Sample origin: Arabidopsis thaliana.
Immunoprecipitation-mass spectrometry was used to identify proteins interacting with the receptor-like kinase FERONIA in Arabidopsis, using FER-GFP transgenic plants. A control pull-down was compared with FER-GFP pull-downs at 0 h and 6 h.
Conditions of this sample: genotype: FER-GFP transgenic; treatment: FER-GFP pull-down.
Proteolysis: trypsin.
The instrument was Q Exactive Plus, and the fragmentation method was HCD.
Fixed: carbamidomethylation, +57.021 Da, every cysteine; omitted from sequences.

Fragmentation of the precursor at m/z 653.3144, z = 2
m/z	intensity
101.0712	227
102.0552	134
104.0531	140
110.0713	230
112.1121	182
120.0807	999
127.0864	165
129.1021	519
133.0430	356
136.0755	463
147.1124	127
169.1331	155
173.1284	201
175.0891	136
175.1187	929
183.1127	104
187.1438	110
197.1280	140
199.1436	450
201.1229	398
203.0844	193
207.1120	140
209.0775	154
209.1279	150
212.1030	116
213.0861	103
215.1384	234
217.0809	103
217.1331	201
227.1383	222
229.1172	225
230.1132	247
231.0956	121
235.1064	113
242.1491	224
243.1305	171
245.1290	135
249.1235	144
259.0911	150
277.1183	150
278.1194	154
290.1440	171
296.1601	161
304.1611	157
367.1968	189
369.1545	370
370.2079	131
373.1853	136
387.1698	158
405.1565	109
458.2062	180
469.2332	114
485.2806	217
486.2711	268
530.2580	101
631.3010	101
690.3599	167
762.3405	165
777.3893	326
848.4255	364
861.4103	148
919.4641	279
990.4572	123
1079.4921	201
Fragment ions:
- y1, 175.1187
- y2, 304.1611
- y4, 530.2580
- y5, 631.3010
- y6, 762.3405
- y7, 861.4103
- y8, 990.4572
- b2, 203.0844
- a2, 175.0891
- imm. E, 102.0552
- imm. M, 104.0531
Top candidate: AMIEVMTPEER
Reliability: 99%
Elemental formula: C54H92N14O19S2
Calculated monoisotopic mass: 1304.6105 Da
Mass error: +2.9 ppm
Backbone bonds with an ion: 8 of 10
Peptide ends: one end was not made by the enzyme